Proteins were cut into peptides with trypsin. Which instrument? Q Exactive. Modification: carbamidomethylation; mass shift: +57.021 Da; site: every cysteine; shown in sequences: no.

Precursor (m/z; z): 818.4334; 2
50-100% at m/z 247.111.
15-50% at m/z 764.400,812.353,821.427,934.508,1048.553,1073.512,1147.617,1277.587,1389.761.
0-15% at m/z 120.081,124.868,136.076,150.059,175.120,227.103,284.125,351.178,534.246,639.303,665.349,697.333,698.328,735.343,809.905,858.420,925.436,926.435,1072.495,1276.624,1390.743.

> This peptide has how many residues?
Residue count: 17.

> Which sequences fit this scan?
NVHLSGGVGIGGVLEPM (confident)

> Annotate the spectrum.
150.059 = y1, 247.111 = y2, 351.178 = b3, 665.349 = b7, 764.400 = b8, 821.427 = b9, 934.508 = b10, 1048.553 = b12, 1147.617 = b13, 1389.761 = b15, 809.905 = parent-17^2, 227.103 = int EP

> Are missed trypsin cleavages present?
None present.

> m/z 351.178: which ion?
The peak at m/z 351.178 comes from b3, that is, the first 3 residues (NVH), charge 1+.

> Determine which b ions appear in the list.
b3, b7, b8, b9, b10, b12, b13 and b15.

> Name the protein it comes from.
2,3,4,5-tetrahydropyridine-2,6-dicarboxylate N-succinyltransferase (dapD, Q576T5), residues 162 to 178.